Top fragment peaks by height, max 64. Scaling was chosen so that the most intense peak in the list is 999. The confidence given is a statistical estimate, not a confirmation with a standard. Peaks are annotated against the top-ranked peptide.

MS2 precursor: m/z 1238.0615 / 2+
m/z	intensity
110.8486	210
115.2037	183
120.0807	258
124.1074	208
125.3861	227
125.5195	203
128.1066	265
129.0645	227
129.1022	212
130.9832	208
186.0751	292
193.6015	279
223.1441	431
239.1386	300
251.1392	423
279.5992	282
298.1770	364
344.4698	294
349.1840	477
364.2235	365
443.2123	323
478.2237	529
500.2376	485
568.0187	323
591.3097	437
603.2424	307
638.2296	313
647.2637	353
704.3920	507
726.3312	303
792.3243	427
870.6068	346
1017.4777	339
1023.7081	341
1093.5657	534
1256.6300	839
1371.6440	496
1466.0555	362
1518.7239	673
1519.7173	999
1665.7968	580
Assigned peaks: y3 +SSR = 349.18, y4 +E = 478.22, y5 +L = 591.31, y6 +L = 704.39, y10 = 1093.57, y11 +Y = 1256.63, y12 +D = 1371.64, y13 +F = 1518.72, y14 +F = 1665.80, b4 = 443.21, b5 +G = 500.24, b6 +M[Oxidation] = 647.26, b2-H2O = 239.14, b7-H2O = 792.32, a1 = 128.11, imm(F) = 120.08, y13+i = 1519.72
Best candidate: [Acetyl]-LTADGM[Oxidation]YFFDYGNAFLLESSR
Confidence in the match: 0.90
Modified residues: acetylation on the N-terminus and oxidation on M6
Molecular formula: C113H159N25O36S
Calculated monoisotopic mass: 2474.1100 Da
Precursor mass error: -0.6 ppm
Share of listed intensity explained: 55%
Bonds covered: 12 of 20
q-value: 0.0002
From protein: Urocanate hydratase (hutU, A0A2G9IFT7)
Location: 387-407
Taxon: Prevotella intermedia
Observed mass: 2474.108 Da
Order not shown by the fragments: L1-D4, G12-F15, S19-R21

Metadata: Material from Prevotella intermedia ATCC 25611 = DSM 20706 was analysed. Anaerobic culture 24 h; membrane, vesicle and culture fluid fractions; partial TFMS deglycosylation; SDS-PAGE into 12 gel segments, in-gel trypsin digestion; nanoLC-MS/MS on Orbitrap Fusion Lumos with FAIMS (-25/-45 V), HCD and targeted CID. Experimental condition: strain: ATCC 25611; medium: brain-heart infusion and tryptic soy broth with hemin, vitamin K and cysteine; time: 24 h growth. Cleaved with trypsin. Instrument: Orbitrap Fusion Lumos.